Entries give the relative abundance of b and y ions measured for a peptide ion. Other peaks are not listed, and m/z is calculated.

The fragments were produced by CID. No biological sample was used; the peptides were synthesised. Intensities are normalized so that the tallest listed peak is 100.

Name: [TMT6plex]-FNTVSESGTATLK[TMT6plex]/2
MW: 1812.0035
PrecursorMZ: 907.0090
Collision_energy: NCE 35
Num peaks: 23
376.276 49 y1+
377.239 24 b1+
489.360 28 y2+
491.282 27 b2+
590.407 34 y3+
592.329 52 b3+
661.445 23 y4+
691.398 60 b4+
762.492 13 y5+
778.430 32 b5+
819.514 38 y6+
907.472 2 b6+
994.504 24 b7+
1035.588 23 y8+
1051.526 10 b8+
1122.620 100 y9+
1152.573 18 b9+
1221.689 28 y10+
1223.611 17 b10+
1322.736 17 y11+
1324.658 20 b11+
1436.779 24 y12+
1437.742 24 b12+

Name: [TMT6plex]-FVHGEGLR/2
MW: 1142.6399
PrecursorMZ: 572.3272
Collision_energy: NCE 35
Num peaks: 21
175.119 16 y1+
266.148 1 y5++
288.203 2 y2+
334.677 4 y6++
335.697 5 b4++
345.224 93 y3+
377.239 59 b1+
384.212 3 y7++
400.219 11 b5++
428.729 96 b6++
474.267 7 y4+
476.307 72 b2+
485.271 22 b7++
531.289 35 y5+
613.366 44 b3+
668.347 67 y6+
670.387 13 b4+
767.416 65 y7+
799.430 100 b5+
856.451 22 b6+
969.536 41 b7+

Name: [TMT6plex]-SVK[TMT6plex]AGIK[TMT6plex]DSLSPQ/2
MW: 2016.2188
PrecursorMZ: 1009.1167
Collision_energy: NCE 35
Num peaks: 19
416.271 2 b2+
686.468 7 b7++
743.982 100 b8++
773.529 10 b3+
787.498 20 b9++
801.485 3 y11++
844.566 38 b4+
851.019 4 y12++
887.556 43 b11++
901.587 4 b5+
936.082 7 b12++
1014.671 2 b6+
1173.668 5 y9+
1244.705 5 y10+
1371.929 1 b7+
1486.956 3 b8+
1601.963 2 y11+
1687.072 1 b10+
1774.104 2 b11+

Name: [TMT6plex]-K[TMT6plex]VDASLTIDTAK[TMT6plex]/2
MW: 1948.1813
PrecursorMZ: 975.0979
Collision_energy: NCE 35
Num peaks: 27
376.276 18 y1+
447.313 8 y2+
548.361 89 y3+
587.428 31 b1+
632.353 1 y10++
643.908 2 b8++
663.387 16 y4+
686.497 11 b2+
701.421 10 b9++
751.945 3 b10++
776.472 17 y5+
787.464 3 b11++
801.523 96 b3+
872.561 11 b4+
877.519 16 y6+
959.593 7 b5+
990.603 8 y7+
1072.677 12 b6+
1077.635 12 y8+
1148.672 71 y9+
1173.724 5 b7+
1263.699 19 y10+
1286.808 5 b8+
1362.768 23 y11+
1401.835 100 b9+
1502.883 4 b10+
1573.920 30 b11+

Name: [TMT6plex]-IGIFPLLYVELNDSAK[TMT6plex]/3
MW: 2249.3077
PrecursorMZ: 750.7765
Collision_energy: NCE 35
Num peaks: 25
343.254 6 b1+
376.276 100 y1+
438.753 5 y6++
447.313 51 y2+
503.274 4 y7++
513.360 13 b3+
534.345 43 y3+
552.809 6 y8++
634.340 12 y9++
649.372 27 y4+
660.428 29 b4+
690.882 11 y10++
763.415 45 y5+
869.485 2 y13++
870.565 11 b6+
876.499 13 y6+
954.538 1 y15++
983.649 39 b7+
1005.541 13 y7+
1104.610 4 y8+
1146.712 29 b8+
1245.781 16 b9+
1267.673 1 y9+
1374.823 9 b10+
1487.907 2 b11+

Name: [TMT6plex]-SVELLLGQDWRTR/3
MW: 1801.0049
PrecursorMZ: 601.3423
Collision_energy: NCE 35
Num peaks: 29
175.119 2 y1+
216.638 1 y3++
276.167 8 y2+
309.677 100 y4++
317.202 4 b1+
367.191 5 y5++
416.271 7 b2+
431.220 3 y6++
432.268 2 y3+
459.731 9 y7++
516.273 14 y8++
545.313 57 b3+
572.815 43 y9++
618.347 13 y4+
629.357 27 y10++
658.397 54 b4+
693.878 7 y11++
733.374 4 y5+
743.412 16 y12++
763.930 10 b11++
771.481 52 b5+
814.454 27 b12++
861.433 2 y6+
884.565 16 b6+
918.454 6 y7+
941.587 5 b7+
1031.538 2 y8+
1069.646 2 b8+
1184.672 25 b9+

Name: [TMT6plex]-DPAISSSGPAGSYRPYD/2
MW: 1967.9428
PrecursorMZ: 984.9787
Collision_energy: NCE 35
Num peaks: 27
345.197 100 b1+
394.161 6 y3+
442.250 8 b2+
513.287 33 b3+
550.262 4 y4+
626.371 32 b4+
628.781 8 y12++
672.297 1 y13++
713.325 19 y5+
764.357 3 y15++
800.357 11 y6+
812.884 3 y16++
836.928 3 b15++
857.379 14 y7+
887.467 11 b7+
928.416 100 y8+
944.489 17 b8+
1025.469 11 y9+
1041.541 1 b9+
1082.490 15 y10+
1112.578 10 b10+
1169.522 15 y11+
1256.554 17 y12+
1343.586 29 y13+
1419.695 4 b13+
1456.670 6 y14+
1624.760 24 y16+

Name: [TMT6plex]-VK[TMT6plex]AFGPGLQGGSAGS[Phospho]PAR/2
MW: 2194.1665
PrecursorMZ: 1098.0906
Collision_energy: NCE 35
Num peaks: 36
343.209 10 y3+
510.207 1 y4+
540.745 4 y11++
617.782 2 y13++
638.266 2 y6+
646.293 4 y14++
686.497 7 b2+
707.435 2 b10++
719.827 1 y15++
725.298 3 y7+
755.346 4 y16++
757.534 11 b3+
779.461 1 b12++
782.319 8 y8+
839.341 3 y9+
843.491 2 b14++
904.602 14 b4+
926.990 13 b15++
933.975 9 y17++
961.624 17 b5+
967.399 9 y10+
975.516 2 b16++
1011.035 12 b17++
1058.676 100 b6+
1080.483 92 y11+
1115.698 1 b7+
1137.505 5 y12+
1228.782 4 b8+
1234.558 7 y13+
1291.579 2 y14+
1356.840 8 b9+
1413.862 4 b10+
1438.647 2 y15+
1509.685 3 y16+
1557.915 1 b12+
1628.952 3 b13+

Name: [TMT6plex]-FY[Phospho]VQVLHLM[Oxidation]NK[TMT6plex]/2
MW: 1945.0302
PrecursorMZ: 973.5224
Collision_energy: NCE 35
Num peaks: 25
376.276 32 y1+
377.239 32 b1+
444.252 1 y5++
490.319 21 y2+
598.807 2 b7++
614.358 1 y8++
620.268 23 b2+
637.354 19 y3+
655.349 2 b8++
719.337 18 b3+
750.438 34 y4+
785.407 14 y10++
847.395 49 b4+
887.497 100 y5+
946.464 91 b5+
1000.581 47 y6+
1059.548 81 b6+
1099.650 25 y7+
1196.607 46 b7+
1227.708 17 y8+
1309.691 38 b8+
1326.776 12 y9+
1456.726 10 b9+
1569.806 13 y10+
1570.769 27 b10+

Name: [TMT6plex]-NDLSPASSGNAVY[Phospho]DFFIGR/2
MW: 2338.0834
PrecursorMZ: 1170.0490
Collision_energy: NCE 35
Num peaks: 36
344.213 6 b1+
345.224 5 y3+
459.240 94 b2+
492.293 11 y4+
572.324 43 b3+
639.361 100 y5+
641.287 21 y10++
659.356 85 b4+
754.388 13 y6+
756.409 12 b5+
792.348 2 y14++
827.446 33 b6+
884.391 1 y16++
914.478 17 b7+
940.933 2 y17++
997.418 23 y7+
998.446 15 y18++
1001.510 14 b8+
1058.532 13 b9+
1096.486 14 y8+
1172.574 2 b10+
1243.612 15 b11+
1281.566 8 y10+
1338.588 21 y11+
1342.680 20 b12+
1425.620 16 y12+
1512.652 23 y13+
1583.689 28 y14+
1585.710 15 b13+
1680.742 52 y15+
1700.737 34 b14+
1767.774 11 y16+
1847.805 7 b15+
1880.858 22 y17+
1994.873 4 b16+
1995.885 10 y18+

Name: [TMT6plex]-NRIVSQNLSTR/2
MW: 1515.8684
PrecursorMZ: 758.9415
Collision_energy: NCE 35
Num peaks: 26
276.167 12 y2+
344.213 19 b1+
363.199 8 y3+
452.746 4 y8++
464.282 4 b6++
476.283 15 y4+
500.314 38 b2+
521.304 69 b7++
577.846 42 b8++
587.339 27 y10++
590.326 23 y5+
613.398 19 b3+
621.362 58 b9++
671.886 65 b10++
712.467 31 b4+
718.384 35 y6+
799.499 12 b5+
805.416 38 y7+
904.485 54 y8+
927.557 19 b6+
1017.569 100 y9+
1041.600 31 b7+
1154.684 23 b8+
1173.670 8 y10+
1241.716 19 b9+
1342.764 65 b10+

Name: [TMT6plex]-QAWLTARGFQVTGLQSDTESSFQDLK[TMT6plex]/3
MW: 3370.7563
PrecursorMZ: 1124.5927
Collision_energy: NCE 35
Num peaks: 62
358.229 7 b1+
376.276 13 y1+
429.266 7 b2+
489.360 45 y2+
527.293 1 y7++
528.811 3 b7++
604.387 8 y3+
615.345 9 b3+
630.856 3 b9++
642.338 3 y9++
694.885 11 b10++
728.429 9 b4+
732.445 11 y4+
743.367 3 y11++
744.420 9 b11++
794.943 8 b12++
807.396 3 y12++
823.454 13 b13++
829.477 7 b5+
863.938 4 y13++
879.514 21 y5+
892.449 7 y14++
900.514 4 b6+
942.973 4 y15++
944.026 20 b15++
966.546 21 y6+
987.542 11 b16++
992.507 3 y16++
1045.055 100 b17++
1053.578 32 y7+
1056.615 11 b7+
1095.579 12 b18++
1113.637 5 b8+
1160.100 33 b19++
1182.620 14 y8+
1203.616 13 b20++
1236.632 7 y20++
1247.132 5 b21++
1260.705 5 b9+
1283.668 49 y9+
1320.666 3 b22++
1322.674 11 y22++
1379.216 14 y23++
1384.696 14 b23++
1388.764 8 b10+
1398.695 8 y10+
1442.209 99 b24++
1472.256 5 y24++
1485.727 21 y11+
1487.832 20 b11+
1498.751 28 b25++
1507.775 32 y25++
1588.880 7 b12+
1613.786 7 y12+
1645.901 4 b13+
1726.870 1 y13+
1758.985 5 b14+
1783.891 5 y14+
1884.939 5 y15+
1887.044 7 b15+
1974.076 1 b16+
1984.007 1 y16+

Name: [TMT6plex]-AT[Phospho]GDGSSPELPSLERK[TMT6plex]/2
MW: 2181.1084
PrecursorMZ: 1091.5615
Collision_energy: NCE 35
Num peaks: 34
376.276 17 y1+
482.221 13 b2+
532.377 17 y2+
539.243 4 b3+
649.388 10 y9++
654.270 49 b4+
661.419 6 y3+
692.904 3 y10++
711.291 5 b5+
736.420 4 y11++
764.930 19 y12++
774.503 8 y4+
798.323 12 b6+
822.444 4 y13++
850.954 14 y14++
861.536 12 y5+
885.355 10 b7+
903.927 8 b15++
941.461 14 y15++
958.588 74 y6+
982.408 8 b8+
1071.672 44 y7+
1111.451 11 b9+
1200.715 6 y8+
1224.535 23 b10+
1297.768 51 y9+
1384.800 14 y10+
1471.832 5 y11+
1521.703 1 b13+
1528.853 100 y12+
1643.880 2 y13+
1650.746 3 b14+
1700.902 42 y14+
1806.847 7 b15+

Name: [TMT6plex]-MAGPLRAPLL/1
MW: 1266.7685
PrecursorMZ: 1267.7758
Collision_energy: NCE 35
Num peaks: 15
361.211 4 b1+
413.276 1 y4+
432.248 12 b2+
489.269 16 b3+
569.377 5 y5+
586.322 3 b4+
682.461 2 y6+
699.406 26 b5+
779.514 8 y7+
836.535 19 y8+
855.507 100 b6+
907.572 14 y9+
926.544 39 b7+
1023.597 5 b8+
1136.681 54 b9+